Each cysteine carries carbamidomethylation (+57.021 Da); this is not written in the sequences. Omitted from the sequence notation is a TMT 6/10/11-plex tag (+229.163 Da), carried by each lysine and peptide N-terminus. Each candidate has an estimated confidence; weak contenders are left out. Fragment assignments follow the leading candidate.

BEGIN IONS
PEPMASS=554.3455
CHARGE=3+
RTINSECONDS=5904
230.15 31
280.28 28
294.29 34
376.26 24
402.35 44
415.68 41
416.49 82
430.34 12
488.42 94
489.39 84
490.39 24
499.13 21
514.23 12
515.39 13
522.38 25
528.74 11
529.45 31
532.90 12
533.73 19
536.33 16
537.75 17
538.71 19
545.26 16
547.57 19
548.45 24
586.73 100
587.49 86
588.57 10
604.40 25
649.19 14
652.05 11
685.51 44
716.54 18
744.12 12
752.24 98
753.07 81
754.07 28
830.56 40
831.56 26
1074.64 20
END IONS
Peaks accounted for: b6²⁺ = 586.73 | b3²⁺ = 416.49 | y5²⁺ = 415.68 | y5 = 830.56 | b1²⁺ = 294.29 | b5²⁺ = 529.45 | y3 = 604.40 | precursor-H2O³⁺ = 548.45 | y1 = 376.26 | y7 = 1074.64 | y7²⁺ = 537.75
Shortlist:
#1 KPFPEDLK | 99%
Calculated monoisotopic mass: 1660.0168 Da
Error: -1.3 ppm
Share of listed intensity explained: 32%
Protein's organism: Homo sapiens
Neutral mass: 1660.015 Da

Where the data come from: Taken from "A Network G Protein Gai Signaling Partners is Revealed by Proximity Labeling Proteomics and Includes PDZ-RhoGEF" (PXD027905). The sample derives from Homo sapiens. Proteolysis was carried out with trypsin. Fragment spectra were generated by CID and measured on Orbitrap Fusion. Expect fragment mass errors of up to 0.5 m/z.